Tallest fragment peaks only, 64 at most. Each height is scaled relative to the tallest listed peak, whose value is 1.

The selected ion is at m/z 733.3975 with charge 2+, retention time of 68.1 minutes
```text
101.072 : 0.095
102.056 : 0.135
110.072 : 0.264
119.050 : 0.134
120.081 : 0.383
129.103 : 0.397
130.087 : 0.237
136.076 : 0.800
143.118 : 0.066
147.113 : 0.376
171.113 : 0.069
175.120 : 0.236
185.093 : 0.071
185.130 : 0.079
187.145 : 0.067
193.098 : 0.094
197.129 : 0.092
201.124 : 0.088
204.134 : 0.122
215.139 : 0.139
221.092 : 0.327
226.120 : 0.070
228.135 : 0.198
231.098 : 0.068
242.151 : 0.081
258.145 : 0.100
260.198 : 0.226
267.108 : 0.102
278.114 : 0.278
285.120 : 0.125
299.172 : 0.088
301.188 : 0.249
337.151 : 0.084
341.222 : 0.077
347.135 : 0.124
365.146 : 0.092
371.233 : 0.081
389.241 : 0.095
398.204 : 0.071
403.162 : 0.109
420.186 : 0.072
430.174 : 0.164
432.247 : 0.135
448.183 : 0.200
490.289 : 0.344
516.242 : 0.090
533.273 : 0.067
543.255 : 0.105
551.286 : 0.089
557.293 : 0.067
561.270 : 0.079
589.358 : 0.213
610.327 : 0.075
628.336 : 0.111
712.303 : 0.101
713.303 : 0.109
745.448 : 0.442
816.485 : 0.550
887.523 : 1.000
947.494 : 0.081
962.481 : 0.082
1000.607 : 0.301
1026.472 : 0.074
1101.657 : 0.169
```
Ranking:
1. YGGSTIAAGVVTEIK [0.99]
PTMs: none
Precursor error: -1.3 ppm
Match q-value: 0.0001
Protein match: HBS1-like protein (HBS1L, Q9Y450)
Residues: 669-683
Precursor neutral mass: 1464.780 Da
Order taken from the database: Y1-G2, G9-V10
Marked peaks:
```text
101.072 : 0.095 ?
102.056 : 0.135 imm. E
110.072 : 0.264 ?
119.050 : 0.134 ?
120.081 : 0.383 ?
129.103 : 0.397 y1-H2O
130.087 : 0.237 y1-NH3
136.076 : 0.800 imm. Y
143.118 : 0.066 ?
147.113 : 0.376 y1
171.113 : 0.069 ?
175.120 : 0.236 ?
185.093 : 0.071 ?
185.130 : 0.079 internal IA
187.145 : 0.067 internal TI-CO
193.098 : 0.094 a2
197.129 : 0.092 internal TI-H2O
201.124 : 0.088 internal VT
204.134 : 0.122 ?
215.139 : 0.139 internal TI
221.092 : 0.327 b2
226.120 : 0.070 ?
228.135 : 0.198 internal AGV
231.098 : 0.068 internal TE
242.151 : 0.081 ?
258.145 : 0.100 ?
260.198 : 0.226 y2
267.108 : 0.102 ?
278.114 : 0.278 b3
285.120 : 0.125 ?
299.172 : 0.088 internal AAGV
301.188 : 0.249 ?
337.151 : 0.084 a4
341.222 : 0.077 ?
347.135 : 0.124 b4-H2O
365.146 : 0.092 b4
371.233 : 0.081 y3-H2O
389.241 : 0.095 y3
398.204 : 0.071 ?
403.162 : 0.109 ?
420.186 : 0.072 ?
430.174 : 0.164 ?
432.247 : 0.135 ?
448.183 : 0.200 b5-H2O
490.289 : 0.344 y4
516.242 : 0.090 ?
533.273 : 0.067 ?
543.255 : 0.105 ?
551.286 : 0.089 ?
557.293 : 0.067 ?
561.270 : 0.079 b6-H2O
589.358 : 0.213 y5
610.327 : 0.075 ?
628.336 : 0.111 ?
712.303 : 0.101 ?
713.303 : 0.109 ?
745.448 : 0.442 y7
816.485 : 0.550 y8
887.523 : 1.000 y9
947.494 : 0.081 ?
962.481 : 0.082 ?
1000.607 : 0.301 y10
1026.472 : 0.074 ?
1101.657 : 0.169 y11
```

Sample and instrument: Biological source: Homo sapiens. Sample conditions: time: 7 h; method: label-free. Proteolysis: trypsin. The experiment used HCD for fragmentation.